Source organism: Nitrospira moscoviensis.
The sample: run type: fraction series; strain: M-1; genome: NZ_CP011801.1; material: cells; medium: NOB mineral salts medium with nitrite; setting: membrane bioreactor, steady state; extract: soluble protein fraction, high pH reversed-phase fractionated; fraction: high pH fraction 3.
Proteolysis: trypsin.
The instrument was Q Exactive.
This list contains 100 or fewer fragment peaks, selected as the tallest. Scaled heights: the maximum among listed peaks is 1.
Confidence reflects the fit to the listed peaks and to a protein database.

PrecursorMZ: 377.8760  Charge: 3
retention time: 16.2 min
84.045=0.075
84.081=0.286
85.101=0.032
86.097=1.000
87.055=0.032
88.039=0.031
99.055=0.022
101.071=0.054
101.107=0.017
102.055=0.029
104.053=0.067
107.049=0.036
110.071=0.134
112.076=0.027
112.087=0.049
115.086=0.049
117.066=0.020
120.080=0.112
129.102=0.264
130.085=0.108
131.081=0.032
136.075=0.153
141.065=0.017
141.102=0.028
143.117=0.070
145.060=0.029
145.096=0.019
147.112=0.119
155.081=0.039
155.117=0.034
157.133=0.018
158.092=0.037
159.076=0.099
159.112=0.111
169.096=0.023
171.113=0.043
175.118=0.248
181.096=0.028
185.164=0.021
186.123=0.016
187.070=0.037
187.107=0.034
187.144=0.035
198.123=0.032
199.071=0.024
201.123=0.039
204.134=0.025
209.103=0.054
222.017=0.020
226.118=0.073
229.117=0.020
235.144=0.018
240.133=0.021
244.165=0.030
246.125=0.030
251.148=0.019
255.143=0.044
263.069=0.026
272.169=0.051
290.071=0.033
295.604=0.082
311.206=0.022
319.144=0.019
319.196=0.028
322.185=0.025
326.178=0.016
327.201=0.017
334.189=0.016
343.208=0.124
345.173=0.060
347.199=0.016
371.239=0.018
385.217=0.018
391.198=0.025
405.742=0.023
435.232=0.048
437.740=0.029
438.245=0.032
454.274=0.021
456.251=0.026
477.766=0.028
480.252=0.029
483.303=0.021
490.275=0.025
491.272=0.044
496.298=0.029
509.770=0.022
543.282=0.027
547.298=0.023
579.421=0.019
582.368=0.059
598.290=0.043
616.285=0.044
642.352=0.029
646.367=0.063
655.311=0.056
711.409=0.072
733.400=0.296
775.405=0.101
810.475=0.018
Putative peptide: IGSVEVRPM[Oxidation]K
Probability correct: 99%
Mods: oxidation on M9
Source protein: YCII-related domain-containing protein (NITMOv2_0457, A0A0K2G7F8)
Protein's organism: Nitrospira moscoviensis
Order not shown by the fragments: P8-M9
Ion assignments: 84.045 [imm(E-H2O)] | 84.081 [imm(K-NH3)] | 86.097 [imm(L/I)] | 101.107 [imm(K)] | 102.055 [imm(E)] | 104.053 [imm(M)] | 112.087 [imm(R-NH3)] | 129.102 [y1-H2O] | 130.085 [y1-NH3] | 143.117 [a2] | 147.112 [y1] | 171.113 [b2] | 240.133 [b3-H2O] | 327.201 [y3-CH4SO] | 385.217 [int EVR] | 391.198 [y3] | 405.742 [y7-CH4SO^2] | 437.740 [y7^2] | 438.245 [y7^2 isotope] | 477.766 [y9-CH4SO^2] | 483.303 [y4-CH4SO] | 509.770 [y9^2] | 547.298 [y4] | 582.368 [y5-CH4SO] | 646.367 [y5] | 711.409 [y6-CH4SO] | 775.405 [y6] | 810.475 [y7-CH4SO]